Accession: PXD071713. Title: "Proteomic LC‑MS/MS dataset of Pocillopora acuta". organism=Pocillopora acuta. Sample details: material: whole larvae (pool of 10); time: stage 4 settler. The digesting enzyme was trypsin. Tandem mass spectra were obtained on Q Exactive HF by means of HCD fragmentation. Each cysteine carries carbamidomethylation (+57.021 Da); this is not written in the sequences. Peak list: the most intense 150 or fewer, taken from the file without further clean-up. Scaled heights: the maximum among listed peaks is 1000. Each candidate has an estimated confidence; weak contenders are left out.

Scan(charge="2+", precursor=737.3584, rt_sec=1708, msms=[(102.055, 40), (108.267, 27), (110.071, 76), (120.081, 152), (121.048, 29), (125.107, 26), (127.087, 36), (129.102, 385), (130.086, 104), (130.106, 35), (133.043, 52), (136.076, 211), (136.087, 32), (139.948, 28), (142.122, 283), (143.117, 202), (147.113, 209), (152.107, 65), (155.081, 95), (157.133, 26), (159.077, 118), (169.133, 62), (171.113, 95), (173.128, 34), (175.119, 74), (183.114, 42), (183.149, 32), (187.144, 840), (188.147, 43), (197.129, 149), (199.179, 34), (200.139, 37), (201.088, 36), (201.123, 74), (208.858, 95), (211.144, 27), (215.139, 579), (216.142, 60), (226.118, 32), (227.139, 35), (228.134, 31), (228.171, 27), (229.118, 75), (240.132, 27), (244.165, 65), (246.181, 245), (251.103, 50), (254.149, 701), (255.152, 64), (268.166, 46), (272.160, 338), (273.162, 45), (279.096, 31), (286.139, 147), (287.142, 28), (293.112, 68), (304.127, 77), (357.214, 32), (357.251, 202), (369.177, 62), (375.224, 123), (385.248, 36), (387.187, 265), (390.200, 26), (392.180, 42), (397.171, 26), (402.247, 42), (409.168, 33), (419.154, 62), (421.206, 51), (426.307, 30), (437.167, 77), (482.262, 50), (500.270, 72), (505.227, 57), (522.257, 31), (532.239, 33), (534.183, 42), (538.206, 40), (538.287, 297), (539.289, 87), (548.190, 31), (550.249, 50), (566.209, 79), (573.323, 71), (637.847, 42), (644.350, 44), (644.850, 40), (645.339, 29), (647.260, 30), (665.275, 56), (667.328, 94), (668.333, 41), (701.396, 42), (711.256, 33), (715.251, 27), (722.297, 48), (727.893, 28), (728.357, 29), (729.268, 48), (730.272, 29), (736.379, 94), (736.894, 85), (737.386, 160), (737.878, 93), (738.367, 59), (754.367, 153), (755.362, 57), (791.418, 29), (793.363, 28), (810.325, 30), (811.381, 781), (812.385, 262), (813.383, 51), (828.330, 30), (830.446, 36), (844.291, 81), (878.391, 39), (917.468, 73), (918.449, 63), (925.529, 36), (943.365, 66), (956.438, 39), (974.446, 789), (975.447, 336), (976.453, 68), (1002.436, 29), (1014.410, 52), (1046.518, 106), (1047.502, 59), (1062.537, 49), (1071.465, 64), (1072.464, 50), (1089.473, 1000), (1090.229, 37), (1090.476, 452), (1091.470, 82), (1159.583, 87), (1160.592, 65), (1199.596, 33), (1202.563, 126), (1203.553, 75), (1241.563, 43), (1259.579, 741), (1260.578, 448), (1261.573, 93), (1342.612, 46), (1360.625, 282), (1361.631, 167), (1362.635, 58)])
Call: ITGLDYGSEYEVK
Estimated confidence: 0.99
Other possibilities: n/a
Ions assigned:
mz,ion
147.11,y1
246.18,y2
375.22,y3
538.29,y4
667.33,y5
754.37,y6
811.38,y7
974.45,y8
1089.47,y9
1202.56,y10
1259.58,y11
1360.63,y12
215.14,b2
272.16,b3
385.25,b4
500.27,b5
129.10,y1-H2O
130.09,y1-NH3
228.17,y2-H2O
357.21,y3-H2O
956.44,y8-H2O
1071.47,y9-H2O
1241.56,y11-H2O
1342.61,y12-H2O
197.13,b2-H2O
254.15,b3-H2O
482.26,b5-H2O
187.14,a2
244.17,a3
357.25,a4
728.36,precursor-H2O(2+)
143.12,int(GL-CO)
159.08,int(TG)
171.11,int(GL)
201.12,int(LD-CO)
229.12,int(LD)
251.10,int(DY-CO)
279.10,int(DY)
286.14,int(GLD)
293.11,int(EY)
387.19,int(TGLD)
392.18,int(LDY)
437.17,int(YGSE)
102.06,imm. E
136.08,imm. Y
130.11,y1-H2O iso1
188.15,a2 iso1
216.14,b2 iso1
255.15,b3-H2O iso1
273.16,b3 iso1
287.14,int(GLD) iso1
539.29,y4 iso1
668.33,y5 iso1
812.39,y7 iso1
813.38,y7 iso2
975.45,y8 iso1
976.45,y8 iso2
1072.46,y9-H2O iso1
1090.48,y9 iso1
1091.47,y9 iso2
1260.58,y11 iso1
1261.57,y11 iso2
1361.63,y12 iso1
1362.64,y12 iso2